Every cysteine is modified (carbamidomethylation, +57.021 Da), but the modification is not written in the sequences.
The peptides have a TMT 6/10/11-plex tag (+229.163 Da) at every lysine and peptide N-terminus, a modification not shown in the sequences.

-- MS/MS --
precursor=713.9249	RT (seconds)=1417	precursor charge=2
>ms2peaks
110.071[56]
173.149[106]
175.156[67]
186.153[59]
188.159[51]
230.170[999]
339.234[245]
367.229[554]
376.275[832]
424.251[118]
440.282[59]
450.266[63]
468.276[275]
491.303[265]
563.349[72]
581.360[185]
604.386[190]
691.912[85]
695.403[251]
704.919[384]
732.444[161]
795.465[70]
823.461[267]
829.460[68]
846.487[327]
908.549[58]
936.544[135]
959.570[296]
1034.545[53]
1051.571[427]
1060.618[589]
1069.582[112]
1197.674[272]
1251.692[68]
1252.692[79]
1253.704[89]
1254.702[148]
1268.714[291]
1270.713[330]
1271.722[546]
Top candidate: HTLNQIDK
Conf.: 99%
Alternatives: none in contention
Modifications: only the fixed ones | Chemical formula: C57[13C]8H109N15[15N]2O18 | Error: +0.5 ppm | Source protein: Alpha-2-HS-glycoprotein (AHSG, A0ABI7YYG7) | Protein's organism: Felis catus | Precursor neutral mass: 1425.835 Da | Residues whose order the peaks leave open: none
Fragment matches:
110.071: imm. H
230.170: intact tag
339.234: a1
367.229: b1
376.275: y1
440.282: a2
450.266: b2-H2O
468.276: b2
491.303: y2
563.349: b3-H2O
581.360: b3
604.386: y3
695.403: b4
704.919: precursor-H2O++
732.444: y4
795.465: a5
823.461: b5
829.460: y5-NH3
846.487: y5
908.549: a6
936.544: b6
959.570: y6
1034.545: b7-NH3
1051.571: b7
1060.618: y7

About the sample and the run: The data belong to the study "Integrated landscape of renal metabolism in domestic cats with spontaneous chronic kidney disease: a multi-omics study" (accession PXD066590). This sample is of Felis catus origin. The digest was prepared with trypsin. Mass spectrometer: Orbitrap Fusion Lumos.